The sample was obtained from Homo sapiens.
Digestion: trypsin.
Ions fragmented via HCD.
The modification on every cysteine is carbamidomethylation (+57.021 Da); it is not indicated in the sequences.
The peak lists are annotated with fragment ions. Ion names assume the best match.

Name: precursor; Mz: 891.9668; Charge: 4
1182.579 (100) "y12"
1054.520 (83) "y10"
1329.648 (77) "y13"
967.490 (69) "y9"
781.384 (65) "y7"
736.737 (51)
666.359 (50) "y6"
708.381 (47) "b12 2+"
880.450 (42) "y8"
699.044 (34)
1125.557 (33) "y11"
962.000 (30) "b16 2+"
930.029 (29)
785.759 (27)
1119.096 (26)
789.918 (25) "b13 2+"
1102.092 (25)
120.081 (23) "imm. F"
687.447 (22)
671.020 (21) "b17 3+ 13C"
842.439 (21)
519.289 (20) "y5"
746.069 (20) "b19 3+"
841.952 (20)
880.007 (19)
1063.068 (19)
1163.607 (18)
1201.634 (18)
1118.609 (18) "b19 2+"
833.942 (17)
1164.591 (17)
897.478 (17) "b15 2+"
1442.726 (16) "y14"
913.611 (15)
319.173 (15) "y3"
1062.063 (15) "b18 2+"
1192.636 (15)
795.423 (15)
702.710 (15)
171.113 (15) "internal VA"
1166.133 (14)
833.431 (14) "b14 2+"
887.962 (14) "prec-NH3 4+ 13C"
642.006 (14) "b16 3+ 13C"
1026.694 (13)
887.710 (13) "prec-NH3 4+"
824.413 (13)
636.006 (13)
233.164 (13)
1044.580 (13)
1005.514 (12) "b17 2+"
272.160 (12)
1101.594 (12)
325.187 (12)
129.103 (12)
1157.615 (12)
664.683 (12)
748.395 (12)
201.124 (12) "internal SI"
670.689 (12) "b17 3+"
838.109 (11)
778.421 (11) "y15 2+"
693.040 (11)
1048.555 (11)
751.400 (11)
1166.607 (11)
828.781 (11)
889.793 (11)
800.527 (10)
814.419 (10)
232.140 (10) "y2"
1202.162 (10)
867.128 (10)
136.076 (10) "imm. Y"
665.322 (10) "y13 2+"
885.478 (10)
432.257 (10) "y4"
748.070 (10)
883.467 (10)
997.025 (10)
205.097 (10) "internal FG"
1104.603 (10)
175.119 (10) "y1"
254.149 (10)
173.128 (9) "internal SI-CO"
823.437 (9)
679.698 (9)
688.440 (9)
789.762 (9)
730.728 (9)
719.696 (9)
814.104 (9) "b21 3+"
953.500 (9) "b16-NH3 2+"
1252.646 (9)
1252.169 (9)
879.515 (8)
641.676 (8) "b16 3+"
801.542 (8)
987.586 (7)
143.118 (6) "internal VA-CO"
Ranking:
1) LYDLRADREVAIYSKESIIFGASSVDFSLSGR, 99%
Monoisotopic mass: 3563.8260 Da
Precursor error: +3.4 ppm
Share of listed intensity explained: 54%
Cleavages seen: 20 of 31
Taxon: Homo sapiens
Order not shown by the fragments: L1-I12